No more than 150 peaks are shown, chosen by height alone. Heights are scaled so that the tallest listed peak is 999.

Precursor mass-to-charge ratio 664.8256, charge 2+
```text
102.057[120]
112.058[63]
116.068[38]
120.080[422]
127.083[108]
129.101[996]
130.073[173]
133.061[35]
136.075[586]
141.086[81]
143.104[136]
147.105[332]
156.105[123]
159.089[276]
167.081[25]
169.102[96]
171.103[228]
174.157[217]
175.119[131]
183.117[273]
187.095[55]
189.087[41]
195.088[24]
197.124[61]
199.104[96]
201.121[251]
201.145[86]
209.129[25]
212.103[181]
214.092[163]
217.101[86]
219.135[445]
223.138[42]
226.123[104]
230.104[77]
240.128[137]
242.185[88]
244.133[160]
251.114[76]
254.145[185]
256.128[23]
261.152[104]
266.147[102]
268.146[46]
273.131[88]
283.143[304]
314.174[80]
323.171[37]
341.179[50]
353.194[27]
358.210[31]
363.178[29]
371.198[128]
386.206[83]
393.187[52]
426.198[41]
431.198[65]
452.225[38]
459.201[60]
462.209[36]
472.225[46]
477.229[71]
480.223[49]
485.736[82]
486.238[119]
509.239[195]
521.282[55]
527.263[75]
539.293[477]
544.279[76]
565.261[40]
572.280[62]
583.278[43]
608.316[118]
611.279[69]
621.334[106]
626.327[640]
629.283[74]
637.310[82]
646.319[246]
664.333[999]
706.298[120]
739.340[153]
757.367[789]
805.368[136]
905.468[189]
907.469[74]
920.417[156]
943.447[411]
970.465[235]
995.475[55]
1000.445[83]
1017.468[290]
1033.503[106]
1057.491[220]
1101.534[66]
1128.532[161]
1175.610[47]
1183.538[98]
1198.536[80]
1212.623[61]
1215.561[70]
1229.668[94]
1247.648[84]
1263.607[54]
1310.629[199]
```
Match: LSANWMSPASHK
Est. probability: 99%
Modifications: none; Elemental formula: C58H89N17O17S; Monoisotopic mass: 1327.6343 Da; Cleavages seen: 8 of 11; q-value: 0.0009; Residues whose order the peaks leave open: P8-A9, S10-K12
Identified fragments: {"129.101": "y1-H2O", "757.367": "y7", "626.327": "y6", "539.293": "y5", "943.447": "y8", "201.121": "b2", "1057.491": "y9", "254.145": "b3-H2O", "1128.532": "y10", "371.198": "y3", "608.316": "y6-H2O", "386.206": "b4", "1198.536": "y11-NH3", "1215.561": "y11", "572.280": "b5", "459.201": "internal SANW", "521.282": "y5-H2O", "393.187": "internal PASH", "472.225": "y8^2+", "358.210": "a4", "353.194": "y3-H2O", "256.128": "internal SPA"}

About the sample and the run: The digestion used trypsin.